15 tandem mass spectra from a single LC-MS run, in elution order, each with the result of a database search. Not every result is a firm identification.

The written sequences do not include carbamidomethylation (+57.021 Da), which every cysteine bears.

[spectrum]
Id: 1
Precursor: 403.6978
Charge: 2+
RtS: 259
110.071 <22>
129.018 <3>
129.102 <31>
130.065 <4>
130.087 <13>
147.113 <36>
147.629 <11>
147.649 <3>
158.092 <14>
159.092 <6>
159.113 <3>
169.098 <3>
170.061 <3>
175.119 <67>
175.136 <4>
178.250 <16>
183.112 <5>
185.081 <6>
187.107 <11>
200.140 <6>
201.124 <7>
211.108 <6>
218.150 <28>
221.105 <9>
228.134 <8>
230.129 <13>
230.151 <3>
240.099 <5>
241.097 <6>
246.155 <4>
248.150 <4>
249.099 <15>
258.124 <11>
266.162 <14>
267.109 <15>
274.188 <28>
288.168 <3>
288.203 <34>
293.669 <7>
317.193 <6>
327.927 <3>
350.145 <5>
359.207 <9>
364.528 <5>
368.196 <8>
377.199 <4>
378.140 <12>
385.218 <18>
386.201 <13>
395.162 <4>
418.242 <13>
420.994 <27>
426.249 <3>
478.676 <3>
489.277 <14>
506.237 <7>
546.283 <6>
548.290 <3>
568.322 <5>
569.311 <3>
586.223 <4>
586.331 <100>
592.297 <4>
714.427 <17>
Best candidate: no reliable match
Seems to contain ions of: VQEHKPATAAR [z=3] - y(1) 175.119, b(2) 228.134, y(2) 246.155, y(3) 317.193, y(4) 418.242, y(5) 489.277, y(6) 586.331, y(7) 714.427

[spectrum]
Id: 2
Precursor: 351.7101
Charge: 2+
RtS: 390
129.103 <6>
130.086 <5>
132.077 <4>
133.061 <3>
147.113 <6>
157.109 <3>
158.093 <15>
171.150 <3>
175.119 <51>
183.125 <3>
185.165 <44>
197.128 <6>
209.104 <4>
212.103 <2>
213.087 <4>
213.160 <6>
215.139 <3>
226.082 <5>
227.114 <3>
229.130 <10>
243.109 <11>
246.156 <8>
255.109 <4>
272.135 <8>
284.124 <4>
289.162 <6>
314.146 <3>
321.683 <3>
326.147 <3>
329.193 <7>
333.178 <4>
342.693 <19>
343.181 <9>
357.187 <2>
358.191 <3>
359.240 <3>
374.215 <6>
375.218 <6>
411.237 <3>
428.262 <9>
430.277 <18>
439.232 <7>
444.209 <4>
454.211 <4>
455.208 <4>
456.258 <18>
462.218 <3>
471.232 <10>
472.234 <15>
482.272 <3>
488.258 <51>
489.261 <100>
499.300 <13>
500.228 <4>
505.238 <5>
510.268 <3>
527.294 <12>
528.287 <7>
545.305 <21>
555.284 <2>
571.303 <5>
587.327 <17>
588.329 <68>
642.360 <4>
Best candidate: unidentified

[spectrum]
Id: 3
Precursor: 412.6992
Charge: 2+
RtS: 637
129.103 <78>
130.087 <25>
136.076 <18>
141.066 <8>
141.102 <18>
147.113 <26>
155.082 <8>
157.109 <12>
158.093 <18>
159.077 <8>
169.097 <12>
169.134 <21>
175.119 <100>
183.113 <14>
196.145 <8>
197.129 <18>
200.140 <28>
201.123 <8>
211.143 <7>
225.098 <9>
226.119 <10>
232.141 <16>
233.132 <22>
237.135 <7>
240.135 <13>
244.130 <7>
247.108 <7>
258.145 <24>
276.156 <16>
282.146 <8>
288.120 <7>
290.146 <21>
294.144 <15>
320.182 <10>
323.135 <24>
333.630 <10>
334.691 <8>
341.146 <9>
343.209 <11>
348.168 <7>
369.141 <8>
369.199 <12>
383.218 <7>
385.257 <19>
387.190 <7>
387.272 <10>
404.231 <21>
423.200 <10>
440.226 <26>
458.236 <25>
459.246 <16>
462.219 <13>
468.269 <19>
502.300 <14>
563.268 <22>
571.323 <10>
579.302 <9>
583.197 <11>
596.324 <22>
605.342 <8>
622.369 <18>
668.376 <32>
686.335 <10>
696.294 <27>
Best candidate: KGFSDDR, probability 45%
Fragment annotation:
175.119  y(1)
696.294  y(6)
290.146  y(2)
158.093  y(1)-17
169.097  b(2)-17
157.109  y(1)-18
Further peaks fit a co-eluting peptide: RPGEPLR [z=2] - y(3) 385.257, b(4) 440.226, y(5) 571.323, y(6) 668.376

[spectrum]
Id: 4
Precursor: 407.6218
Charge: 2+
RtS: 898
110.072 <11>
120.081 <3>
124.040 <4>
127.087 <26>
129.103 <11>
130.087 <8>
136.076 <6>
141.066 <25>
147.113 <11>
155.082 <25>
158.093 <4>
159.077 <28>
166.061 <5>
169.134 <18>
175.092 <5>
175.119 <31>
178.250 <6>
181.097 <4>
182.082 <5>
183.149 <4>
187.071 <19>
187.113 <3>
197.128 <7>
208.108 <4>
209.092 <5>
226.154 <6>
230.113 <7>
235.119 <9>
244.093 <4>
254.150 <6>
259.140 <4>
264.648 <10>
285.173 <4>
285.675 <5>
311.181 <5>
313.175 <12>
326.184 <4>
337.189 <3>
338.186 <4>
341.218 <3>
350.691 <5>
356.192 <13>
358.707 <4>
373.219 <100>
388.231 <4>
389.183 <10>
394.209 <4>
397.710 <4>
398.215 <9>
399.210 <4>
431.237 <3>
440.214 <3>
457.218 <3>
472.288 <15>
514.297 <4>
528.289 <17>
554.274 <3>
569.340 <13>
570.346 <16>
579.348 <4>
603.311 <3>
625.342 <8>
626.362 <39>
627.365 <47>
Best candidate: none found
Seems to contain ions of: GEGPVPTR [z=2] - y(1) 175.119, b(2) 187.071, b(3) 244.093, y(3) 373.219, b(5) 440.214, y(4) 472.288, y(5) 569.340, y(6) 626.362

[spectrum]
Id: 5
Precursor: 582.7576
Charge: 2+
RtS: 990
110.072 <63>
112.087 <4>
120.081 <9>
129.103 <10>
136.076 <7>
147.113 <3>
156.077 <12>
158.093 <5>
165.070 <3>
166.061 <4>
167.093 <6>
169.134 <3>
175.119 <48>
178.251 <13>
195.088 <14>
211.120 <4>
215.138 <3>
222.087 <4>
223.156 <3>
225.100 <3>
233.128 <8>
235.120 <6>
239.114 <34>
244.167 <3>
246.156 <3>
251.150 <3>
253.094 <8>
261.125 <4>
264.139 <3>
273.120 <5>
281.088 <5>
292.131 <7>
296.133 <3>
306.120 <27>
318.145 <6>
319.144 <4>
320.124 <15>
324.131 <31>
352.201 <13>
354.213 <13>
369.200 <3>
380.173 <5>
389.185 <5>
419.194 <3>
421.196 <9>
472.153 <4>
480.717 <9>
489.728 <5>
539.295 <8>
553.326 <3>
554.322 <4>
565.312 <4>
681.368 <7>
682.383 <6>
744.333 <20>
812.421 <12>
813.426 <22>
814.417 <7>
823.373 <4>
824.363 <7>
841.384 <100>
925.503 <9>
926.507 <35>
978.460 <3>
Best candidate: ADHPYGAYDR, probability 85%
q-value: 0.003
Fragment annotation:
841.384  y(7)
110.072  imm H
175.119  y(1)
324.131  b(3)
306.120  b(3)-18
744.333  y(6)
421.196  y(7)^2
480.717  y(8)-18^2
253.094  int. DH
233.128  int. PY-28
136.076  imm Y
824.363  y(7)-17
292.131  int. YGA
235.120  int. HP
318.145  int. PYG
273.120  y(2)-17
389.185  int. PYGA
489.728  y(8)^2
158.093  y(1)-17
823.373  y(7)-18
112.087  imm R-17
261.125  int. PY
296.133  a(3)
225.100  int. DH-28

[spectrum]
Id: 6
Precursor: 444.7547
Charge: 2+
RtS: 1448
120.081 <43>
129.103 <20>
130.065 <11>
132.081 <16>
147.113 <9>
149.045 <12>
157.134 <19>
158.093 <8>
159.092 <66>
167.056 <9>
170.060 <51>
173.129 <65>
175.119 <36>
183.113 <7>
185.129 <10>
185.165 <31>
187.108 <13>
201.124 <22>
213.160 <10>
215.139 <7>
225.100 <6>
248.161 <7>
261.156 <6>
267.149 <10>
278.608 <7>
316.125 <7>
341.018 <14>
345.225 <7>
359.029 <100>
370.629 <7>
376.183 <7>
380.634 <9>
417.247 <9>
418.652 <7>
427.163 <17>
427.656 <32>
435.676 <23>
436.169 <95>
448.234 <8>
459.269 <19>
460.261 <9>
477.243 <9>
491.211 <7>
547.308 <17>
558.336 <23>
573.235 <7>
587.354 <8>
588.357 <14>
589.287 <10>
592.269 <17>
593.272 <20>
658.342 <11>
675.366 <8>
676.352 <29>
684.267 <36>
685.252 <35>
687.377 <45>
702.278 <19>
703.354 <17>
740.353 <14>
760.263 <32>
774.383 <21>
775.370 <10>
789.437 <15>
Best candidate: VLEGELTK, probability 85%
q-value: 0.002
Fragment annotation:
185.165  a(2)
676.352  y(6)
129.103  y(1)-18
547.308  y(5)
789.437  y(7)
658.342  y(6)-18
213.160  b(2)
147.113  y(1)
248.161  y(2)

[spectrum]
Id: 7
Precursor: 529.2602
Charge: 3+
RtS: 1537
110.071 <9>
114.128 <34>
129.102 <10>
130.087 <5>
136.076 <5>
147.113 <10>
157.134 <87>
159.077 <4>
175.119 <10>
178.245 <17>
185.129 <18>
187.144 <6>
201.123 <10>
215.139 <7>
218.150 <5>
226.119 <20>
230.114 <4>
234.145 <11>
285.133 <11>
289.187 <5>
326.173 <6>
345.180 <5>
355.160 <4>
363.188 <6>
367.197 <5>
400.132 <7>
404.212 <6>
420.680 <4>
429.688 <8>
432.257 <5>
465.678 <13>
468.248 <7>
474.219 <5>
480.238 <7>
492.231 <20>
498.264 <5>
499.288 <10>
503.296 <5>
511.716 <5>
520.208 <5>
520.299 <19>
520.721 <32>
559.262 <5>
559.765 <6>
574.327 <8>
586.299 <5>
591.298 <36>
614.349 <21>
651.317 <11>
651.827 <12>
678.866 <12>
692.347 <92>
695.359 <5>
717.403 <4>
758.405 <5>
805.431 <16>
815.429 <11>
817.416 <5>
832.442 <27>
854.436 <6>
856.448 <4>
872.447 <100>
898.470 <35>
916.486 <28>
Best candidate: FHALHEQHYTFR, probability 90%
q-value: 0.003
Fragment annotation:
492.231  b(8)-17^2
285.133  b(2)
651.317  y(10)^2
175.119  y(1)
110.071  imm H
480.238  y(11)^3
559.765  y(8)^2 M+1
559.262  y(8)^2
586.299  y(4)
136.076  imm Y

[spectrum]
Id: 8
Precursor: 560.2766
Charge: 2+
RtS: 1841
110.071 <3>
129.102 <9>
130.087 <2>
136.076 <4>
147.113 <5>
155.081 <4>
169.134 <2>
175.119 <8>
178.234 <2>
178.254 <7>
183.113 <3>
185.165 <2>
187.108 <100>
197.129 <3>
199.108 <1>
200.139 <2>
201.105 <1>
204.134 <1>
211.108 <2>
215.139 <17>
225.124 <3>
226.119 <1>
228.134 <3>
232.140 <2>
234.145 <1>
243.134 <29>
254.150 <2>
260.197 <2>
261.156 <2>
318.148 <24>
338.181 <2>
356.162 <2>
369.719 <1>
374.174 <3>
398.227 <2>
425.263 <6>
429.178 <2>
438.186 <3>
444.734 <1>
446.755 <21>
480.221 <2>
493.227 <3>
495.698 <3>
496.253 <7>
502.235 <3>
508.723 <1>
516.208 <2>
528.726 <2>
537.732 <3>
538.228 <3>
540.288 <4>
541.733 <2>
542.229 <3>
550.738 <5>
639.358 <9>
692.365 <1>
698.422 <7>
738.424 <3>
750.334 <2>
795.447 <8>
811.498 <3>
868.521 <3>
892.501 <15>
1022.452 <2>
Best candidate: not identified

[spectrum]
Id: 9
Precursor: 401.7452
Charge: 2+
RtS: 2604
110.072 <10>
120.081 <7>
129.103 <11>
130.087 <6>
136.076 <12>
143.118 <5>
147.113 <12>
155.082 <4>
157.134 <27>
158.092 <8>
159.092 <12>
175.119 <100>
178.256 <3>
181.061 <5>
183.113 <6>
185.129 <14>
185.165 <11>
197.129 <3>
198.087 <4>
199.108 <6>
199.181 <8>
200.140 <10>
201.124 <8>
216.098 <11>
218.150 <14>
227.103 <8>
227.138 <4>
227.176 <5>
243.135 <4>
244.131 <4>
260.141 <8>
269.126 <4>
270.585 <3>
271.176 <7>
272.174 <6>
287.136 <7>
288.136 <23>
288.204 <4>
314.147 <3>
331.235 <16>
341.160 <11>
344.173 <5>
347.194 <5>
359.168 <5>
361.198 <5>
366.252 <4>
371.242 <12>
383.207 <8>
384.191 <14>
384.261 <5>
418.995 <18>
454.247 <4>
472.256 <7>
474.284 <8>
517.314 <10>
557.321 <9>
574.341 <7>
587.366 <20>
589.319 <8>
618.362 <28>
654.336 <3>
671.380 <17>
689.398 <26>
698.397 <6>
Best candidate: LATWLAK, probability 95%
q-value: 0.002
Fragment annotation:
618.362  y(5)
157.134  a(2)
689.398  y(6)
331.235  y(3)
218.150  y(2)
185.129  b(2)
159.092  imm W
147.113  y(1)
129.103  y(1)-18
517.314  y(4)
200.140  y(2)-18
201.124  y(2)-17
472.256  b(4)
130.087  y(1)-17
454.247  b(4)-18

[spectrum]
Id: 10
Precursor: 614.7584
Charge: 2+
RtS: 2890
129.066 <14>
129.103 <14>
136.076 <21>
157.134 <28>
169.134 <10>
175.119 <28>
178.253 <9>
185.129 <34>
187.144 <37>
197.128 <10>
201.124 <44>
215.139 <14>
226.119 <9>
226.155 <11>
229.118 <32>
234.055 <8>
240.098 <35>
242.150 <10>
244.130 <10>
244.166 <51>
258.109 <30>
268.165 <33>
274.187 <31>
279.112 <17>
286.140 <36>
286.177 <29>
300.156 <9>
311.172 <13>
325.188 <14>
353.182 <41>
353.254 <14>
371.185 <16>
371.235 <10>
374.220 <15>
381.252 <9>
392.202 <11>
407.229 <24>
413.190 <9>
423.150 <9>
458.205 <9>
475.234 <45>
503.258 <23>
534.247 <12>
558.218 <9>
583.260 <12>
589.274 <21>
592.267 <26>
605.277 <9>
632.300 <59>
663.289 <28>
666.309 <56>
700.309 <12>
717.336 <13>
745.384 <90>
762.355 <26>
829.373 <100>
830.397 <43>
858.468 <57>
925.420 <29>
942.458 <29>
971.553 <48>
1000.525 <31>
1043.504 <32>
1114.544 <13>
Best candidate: GDMYVEMGGNR, probability 90%
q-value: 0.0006
Taxon: Moorella thermoacetica
Fragment annotation:
925.420  y(8)
663.289  y(6)
175.119  y(1)
762.355  y(7)
136.076  imm Y
534.247  y(5)
Further peaks fit a co-eluting peptide: EQLLLEEGAAR [z=2] - b(2) 258.109, y(5) 503.258, y(6) 632.300, y(7) 745.384, y(8) 858.468, y(9) 971.553

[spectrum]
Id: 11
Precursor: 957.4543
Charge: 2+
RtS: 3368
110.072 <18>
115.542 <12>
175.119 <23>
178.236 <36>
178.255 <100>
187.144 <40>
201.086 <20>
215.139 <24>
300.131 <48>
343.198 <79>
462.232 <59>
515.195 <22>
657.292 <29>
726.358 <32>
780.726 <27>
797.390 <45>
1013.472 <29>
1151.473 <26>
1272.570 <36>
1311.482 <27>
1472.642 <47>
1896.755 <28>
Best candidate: none found

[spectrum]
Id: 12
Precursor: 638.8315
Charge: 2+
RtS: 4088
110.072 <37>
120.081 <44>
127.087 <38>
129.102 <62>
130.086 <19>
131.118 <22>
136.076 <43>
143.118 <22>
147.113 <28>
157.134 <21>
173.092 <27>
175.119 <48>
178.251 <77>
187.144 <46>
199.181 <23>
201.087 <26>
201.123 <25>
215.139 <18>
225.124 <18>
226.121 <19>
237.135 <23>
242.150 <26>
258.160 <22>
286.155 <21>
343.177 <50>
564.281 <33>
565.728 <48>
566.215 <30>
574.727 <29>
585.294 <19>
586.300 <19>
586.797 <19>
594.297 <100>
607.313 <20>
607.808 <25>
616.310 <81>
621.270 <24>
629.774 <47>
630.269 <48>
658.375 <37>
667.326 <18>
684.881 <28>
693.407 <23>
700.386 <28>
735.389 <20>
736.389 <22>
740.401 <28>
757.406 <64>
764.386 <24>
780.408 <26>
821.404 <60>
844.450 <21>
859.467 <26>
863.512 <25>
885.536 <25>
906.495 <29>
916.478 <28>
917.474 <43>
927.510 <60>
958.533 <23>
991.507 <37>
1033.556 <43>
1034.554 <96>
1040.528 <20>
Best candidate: VWGIGPVVM[+15.9949]M[+15.9949]R, probability 90%
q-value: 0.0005
Fragment annotation:
757.406  y(7)-64
927.510  y(9)-64
821.404  y(7)
343.177  b(3)
175.119  y(1)
991.507  y(9)
700.386  y(6)-64
764.386  y(6)
258.160  a(2)
286.155  b(2)
667.326  y(5)

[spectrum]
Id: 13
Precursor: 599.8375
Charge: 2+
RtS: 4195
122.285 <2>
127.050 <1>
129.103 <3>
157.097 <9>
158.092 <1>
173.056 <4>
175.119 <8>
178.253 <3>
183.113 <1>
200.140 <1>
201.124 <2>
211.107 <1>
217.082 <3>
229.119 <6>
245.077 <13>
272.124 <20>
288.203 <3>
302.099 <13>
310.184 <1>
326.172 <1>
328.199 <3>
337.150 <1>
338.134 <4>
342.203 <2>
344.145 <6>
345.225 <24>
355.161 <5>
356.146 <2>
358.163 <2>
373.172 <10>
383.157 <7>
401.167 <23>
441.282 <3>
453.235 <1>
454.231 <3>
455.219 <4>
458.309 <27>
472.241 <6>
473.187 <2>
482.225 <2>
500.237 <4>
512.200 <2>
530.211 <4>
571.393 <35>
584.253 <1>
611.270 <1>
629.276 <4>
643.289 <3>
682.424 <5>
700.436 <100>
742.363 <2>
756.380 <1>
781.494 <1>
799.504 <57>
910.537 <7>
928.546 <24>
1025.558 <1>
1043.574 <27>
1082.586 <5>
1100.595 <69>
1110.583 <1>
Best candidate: unknown
Seems to contain ions of: VGDEVEIIGLR [z=2] - b(2) 157.097, y(1) 175.119, b(3) 272.124, y(2) 288.203, y(3) 345.225, b(4) 401.167, y(4) 458.309, b(5) 500.237, y(5) 571.393, b(6) 629.276, y(6) 700.436, b(7) 742.363, y(7) 799.504, y(8) 928.546, b(10) 1025.558, y(9) 1043.574, y(10) 1100.595

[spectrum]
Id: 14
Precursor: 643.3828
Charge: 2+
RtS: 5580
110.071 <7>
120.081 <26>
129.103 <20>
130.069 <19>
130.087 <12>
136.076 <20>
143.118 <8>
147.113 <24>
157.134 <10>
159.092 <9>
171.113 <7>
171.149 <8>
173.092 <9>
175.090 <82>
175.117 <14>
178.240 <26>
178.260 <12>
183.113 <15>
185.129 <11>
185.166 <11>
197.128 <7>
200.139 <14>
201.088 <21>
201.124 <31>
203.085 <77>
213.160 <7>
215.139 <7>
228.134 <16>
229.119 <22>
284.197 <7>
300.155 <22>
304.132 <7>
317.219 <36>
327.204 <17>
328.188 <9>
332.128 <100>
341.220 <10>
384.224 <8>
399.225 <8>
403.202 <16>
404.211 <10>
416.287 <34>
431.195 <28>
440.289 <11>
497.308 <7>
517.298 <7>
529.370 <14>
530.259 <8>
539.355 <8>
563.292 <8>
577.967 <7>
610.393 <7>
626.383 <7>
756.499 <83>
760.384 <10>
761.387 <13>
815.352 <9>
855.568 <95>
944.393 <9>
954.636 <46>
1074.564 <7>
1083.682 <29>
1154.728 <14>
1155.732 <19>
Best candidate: MAEVVLNIVGIK, probability 99%
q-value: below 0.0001
Fragment annotation:
332.128  b(3)
855.568  y(8)
756.499  y(7)
175.090  a(2)
203.085  b(2)
954.636  y(9)
317.219  y(3)
416.287  y(4)
201.124  int. EV-28
1083.682  y(10)
431.195  b(4)
147.113  y(1)
300.155  int. AEV
229.119  int. EV
201.088  int. AE
129.103  y(1)-18
327.204  int. VLN
228.134  int. LN
403.202  a(4)
200.139  int. LN-28
529.370  y(5)
130.087  y(1)-17
185.166  int. VL-28
440.289  int. VLNI
341.220  int. LNI
328.188  int. EVV
173.092  int. AE-28
399.225  int. AEVV
384.224  int. NIVG
143.118  int. GI-28
304.132  a(3)
626.383  y(6)-17
171.113  int. GI
213.160  int. VL

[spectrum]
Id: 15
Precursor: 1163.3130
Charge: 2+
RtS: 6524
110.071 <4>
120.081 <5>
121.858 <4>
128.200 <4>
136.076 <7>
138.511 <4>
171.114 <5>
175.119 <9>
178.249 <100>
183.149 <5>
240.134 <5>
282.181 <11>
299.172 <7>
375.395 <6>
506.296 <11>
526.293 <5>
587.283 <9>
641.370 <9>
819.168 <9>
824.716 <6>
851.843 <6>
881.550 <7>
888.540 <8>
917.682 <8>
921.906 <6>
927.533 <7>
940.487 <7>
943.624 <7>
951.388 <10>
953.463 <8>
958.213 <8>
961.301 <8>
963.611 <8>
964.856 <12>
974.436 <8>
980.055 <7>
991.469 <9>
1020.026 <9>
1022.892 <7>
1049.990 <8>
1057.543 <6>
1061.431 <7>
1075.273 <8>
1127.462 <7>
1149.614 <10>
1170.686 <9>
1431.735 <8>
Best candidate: no confident match

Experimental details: The sample was prepared from Moorella thermoacetica ATCC 39073. Proteomics of the Moorella thermoacetica-CdS photosynthetic biohybrid system, aiming to clarify electron transport, CO2 fixation and energy production. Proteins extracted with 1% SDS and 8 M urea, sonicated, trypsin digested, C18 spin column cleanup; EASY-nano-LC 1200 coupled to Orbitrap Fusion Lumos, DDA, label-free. Conditions of this sample: strain: ATCC 39073. The enzyme used for digestion was trypsin. Instrument: Orbitrap Fusion Lumos; fragmentation: HCD.